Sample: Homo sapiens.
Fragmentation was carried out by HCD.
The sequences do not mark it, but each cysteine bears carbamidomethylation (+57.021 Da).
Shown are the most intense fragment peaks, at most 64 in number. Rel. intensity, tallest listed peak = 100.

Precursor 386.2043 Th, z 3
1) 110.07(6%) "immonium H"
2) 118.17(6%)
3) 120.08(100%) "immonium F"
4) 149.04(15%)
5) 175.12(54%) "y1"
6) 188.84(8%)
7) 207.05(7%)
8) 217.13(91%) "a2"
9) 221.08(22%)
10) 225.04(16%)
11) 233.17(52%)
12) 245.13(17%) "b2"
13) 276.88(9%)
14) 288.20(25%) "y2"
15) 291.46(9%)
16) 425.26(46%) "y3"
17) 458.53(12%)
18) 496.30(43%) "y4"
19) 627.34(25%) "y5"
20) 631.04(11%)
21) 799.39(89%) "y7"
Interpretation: PFLGDMAHIR, 99%
Mods: none; Mass error: +4.5 ppm; Bonds covered: 7 of 9; Taxon: Homo sapiens; Residues the ladder does not order: P1-F2, G4-D5